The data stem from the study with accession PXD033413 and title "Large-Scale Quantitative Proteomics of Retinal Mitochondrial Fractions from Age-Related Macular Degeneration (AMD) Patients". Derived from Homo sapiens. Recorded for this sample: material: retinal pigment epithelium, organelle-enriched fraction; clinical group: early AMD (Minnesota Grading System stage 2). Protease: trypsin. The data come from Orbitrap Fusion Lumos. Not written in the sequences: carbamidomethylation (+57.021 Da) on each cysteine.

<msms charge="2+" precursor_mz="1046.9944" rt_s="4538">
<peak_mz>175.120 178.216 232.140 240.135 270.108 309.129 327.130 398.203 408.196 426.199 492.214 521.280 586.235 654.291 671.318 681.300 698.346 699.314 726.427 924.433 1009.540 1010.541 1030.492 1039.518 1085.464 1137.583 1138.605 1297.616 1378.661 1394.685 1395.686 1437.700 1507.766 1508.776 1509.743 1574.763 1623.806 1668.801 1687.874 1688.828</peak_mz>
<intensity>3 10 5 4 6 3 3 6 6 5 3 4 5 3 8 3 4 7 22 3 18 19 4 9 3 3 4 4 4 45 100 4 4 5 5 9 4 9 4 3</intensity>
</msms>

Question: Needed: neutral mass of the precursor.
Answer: It comes to 2091.974 Da, via (m/z − 1.00728) × 2.

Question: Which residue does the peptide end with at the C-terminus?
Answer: Arginine (R).

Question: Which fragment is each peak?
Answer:
175.120,y1
232.140,y2
726.427,y7
1009.540,y10
1297.616,y12
1394.685,y13
1507.766,y14
270.108,b3
327.130,b4
426.199,b5
586.235,b6
699.314,b7
681.300,b7-H2O
398.203,a5
671.318,a7
1010.541,y10+i
1508.776,y14+i

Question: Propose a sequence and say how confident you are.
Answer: GPDGVCIPCQPGEPGQLVGR
Probability correct: 99%

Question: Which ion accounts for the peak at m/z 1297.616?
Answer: m/z 1297.616 = y12; the last 12 residues (CQPGEPGQLVGR), charge 1+.

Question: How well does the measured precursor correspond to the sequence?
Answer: The calculated value is m/z 1046.9988, and the resulting error is -4.2 ppm.

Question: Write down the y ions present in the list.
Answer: y1, y2, y7, y10, y12, y13 and y14.

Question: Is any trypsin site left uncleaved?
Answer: None present.